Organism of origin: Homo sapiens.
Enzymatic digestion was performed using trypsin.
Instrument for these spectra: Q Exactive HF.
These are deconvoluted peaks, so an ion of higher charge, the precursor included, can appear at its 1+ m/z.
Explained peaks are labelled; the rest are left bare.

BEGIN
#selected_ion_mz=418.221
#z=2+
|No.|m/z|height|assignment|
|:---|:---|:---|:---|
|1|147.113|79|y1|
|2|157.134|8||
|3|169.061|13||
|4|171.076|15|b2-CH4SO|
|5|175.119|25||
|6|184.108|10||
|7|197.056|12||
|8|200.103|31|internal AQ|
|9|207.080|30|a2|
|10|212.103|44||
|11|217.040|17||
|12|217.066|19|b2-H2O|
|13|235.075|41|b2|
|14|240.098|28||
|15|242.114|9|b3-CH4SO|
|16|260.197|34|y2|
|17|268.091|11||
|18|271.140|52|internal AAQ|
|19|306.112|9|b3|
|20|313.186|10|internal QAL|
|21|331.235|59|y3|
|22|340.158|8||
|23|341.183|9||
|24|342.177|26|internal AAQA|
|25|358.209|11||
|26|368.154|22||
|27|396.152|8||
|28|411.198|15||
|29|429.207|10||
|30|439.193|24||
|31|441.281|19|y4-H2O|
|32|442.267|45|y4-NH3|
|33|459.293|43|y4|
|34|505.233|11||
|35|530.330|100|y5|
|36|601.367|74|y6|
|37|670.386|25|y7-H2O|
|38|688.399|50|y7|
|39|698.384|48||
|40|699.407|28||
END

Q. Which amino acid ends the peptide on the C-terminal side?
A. Lysine, symbol K.

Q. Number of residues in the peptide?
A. Peptide length = 8 residues.

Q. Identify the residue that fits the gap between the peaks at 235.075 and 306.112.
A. A residue mass of 71.037, that of alanine (A), matches the observed gap of 71.037.

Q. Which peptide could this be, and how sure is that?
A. M[Oxidation]SAAQALK [near certain]

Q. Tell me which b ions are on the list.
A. b2 and b3.

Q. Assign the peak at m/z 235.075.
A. m/z 235.075 is b2: the first 2 residues (MS), charge 1+.

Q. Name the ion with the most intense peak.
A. What appears at m/z 530.330 is y5, namely the last 5 residues (AQALK), charge 1+.